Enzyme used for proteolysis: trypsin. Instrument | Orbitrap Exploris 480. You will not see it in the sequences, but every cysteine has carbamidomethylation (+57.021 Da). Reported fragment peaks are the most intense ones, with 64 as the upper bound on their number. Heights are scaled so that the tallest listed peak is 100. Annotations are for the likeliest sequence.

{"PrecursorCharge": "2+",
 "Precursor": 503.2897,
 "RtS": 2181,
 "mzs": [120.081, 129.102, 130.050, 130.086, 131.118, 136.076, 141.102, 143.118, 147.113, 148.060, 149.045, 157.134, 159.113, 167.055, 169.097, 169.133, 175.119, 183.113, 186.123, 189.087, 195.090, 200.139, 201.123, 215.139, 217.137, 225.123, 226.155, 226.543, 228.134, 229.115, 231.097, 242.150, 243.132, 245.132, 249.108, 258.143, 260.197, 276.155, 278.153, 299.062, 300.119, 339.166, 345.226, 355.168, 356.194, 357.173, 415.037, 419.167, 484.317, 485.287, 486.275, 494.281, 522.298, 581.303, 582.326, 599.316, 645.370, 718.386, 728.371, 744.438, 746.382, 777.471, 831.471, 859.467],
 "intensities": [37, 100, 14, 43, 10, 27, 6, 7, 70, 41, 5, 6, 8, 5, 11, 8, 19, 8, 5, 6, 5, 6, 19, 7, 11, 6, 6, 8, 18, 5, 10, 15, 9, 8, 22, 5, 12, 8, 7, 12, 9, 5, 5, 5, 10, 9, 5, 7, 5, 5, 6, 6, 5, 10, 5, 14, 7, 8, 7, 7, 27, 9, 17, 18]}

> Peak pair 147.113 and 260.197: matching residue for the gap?
The gap is 113.084, which matches leucine or isoleucine (L/I), residue mass 113.084.

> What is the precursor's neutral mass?
1004.565 Da [(m/z − 1.00728) × 2].

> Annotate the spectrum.
147.113: y1, 260.197: y2, 522.298: y4, 777.471: y6, 229.115: b2, 599.316: b5, 746.382: b6, 859.467: b7, 129.102: y1-H2O, 130.086: y1-NH3, 581.303: b5-H2O, 728.371: b6-H2O, 201.123: a2, 718.386: a6, 831.471: a7, 494.281: precursor-H2O^2, 120.081: immonium F

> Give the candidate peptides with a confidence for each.
EVVRDFIK (very strong, 98%)